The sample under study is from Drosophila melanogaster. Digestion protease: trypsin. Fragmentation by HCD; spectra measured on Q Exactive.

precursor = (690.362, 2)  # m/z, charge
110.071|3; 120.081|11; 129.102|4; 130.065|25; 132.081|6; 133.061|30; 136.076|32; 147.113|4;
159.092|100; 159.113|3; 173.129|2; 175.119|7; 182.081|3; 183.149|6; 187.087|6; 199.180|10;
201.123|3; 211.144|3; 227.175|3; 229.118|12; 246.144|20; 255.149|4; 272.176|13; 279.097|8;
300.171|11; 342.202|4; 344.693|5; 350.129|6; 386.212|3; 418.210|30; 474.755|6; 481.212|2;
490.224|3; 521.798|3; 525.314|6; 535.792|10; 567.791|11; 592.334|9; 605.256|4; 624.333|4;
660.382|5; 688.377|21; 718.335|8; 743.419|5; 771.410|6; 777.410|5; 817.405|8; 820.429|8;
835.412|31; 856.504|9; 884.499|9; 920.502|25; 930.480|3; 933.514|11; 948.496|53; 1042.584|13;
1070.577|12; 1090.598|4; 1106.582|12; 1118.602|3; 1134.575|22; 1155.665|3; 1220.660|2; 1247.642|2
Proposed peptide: RPLSAYM[Oxidation]LWLN
Confidence: 0.99
Elemental formula: C64H98N16O16S
Calculated mass: 1378.7067 Da
Matched intensity: 70%
Cleavages seen: 6 of 10
Observed mass: 1378.709 Da
Cleavage: one end was not made by the enzyme
Interpreted peaks: 159.092 [immonium W], 948.496 [b8], 136.076 [immonium Y], 835.412 [b7], 418.210 [b7++], 133.061 [y1], 920.502 [a8], 1134.575 [b9], 688.377 [b6], 246.144 [y2], 272.176 [int. LW-CO], 1106.582 [a9], 1070.577 [b9-CH4SO], 229.118 [y2-NH3], 300.171 [int. LW], 567.791 [b9++], 884.499 [b8-CH4SO], 817.405 [b7-H2O], 771.410 [b7-CH4SO], 525.314 [b5], 474.755 [b8++], 183.149 [int. PL-CO], 344.693 [b6++], 660.382 [a6], 624.333 [b10++], 211.144 [int. PL], 201.123 [int. LS], 930.480 [b8-H2O], 173.129 [int. LS-CO]